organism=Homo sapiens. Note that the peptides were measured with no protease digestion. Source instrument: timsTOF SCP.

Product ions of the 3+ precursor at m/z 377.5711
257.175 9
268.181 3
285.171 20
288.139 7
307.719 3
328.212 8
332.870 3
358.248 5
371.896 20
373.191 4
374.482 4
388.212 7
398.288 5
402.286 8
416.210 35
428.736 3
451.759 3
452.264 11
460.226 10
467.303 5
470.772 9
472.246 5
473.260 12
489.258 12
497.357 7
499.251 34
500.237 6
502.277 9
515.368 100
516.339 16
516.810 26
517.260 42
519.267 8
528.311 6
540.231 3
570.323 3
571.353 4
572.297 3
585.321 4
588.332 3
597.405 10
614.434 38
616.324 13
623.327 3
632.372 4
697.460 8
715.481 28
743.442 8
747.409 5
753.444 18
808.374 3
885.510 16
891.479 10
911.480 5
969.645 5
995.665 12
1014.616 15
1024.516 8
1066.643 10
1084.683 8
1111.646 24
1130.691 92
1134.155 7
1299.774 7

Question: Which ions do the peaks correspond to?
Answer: 402.286 (y3 +RKV); 515.368 (y4 +I); 614.434 (y5 +V); 307.719 (y5^2+); 715.481 (y6 +T); 358.248 (y6^2+); 285.171 (b2 +RQ); 416.210 (b3 +M); 517.260 (b4 +T); 616.324 (b5 +V); 885.510 (b7 +IR); 497.357 (y4-H2O); 597.405 (y5-NH3); 697.460 (y6-H2O); 499.251 (b4-H2O); 500.237 (b4-NH3); 257.175 (a2); 388.212 (a3); 489.258 (a4); 588.332 (a5); 371.896 (prec-NH3^3+); 1130.691 (prec); 398.288 (int. IRK); 460.226 (int. QMTV)

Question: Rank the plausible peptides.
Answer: RQMTVIRKV
Confidence: 0.99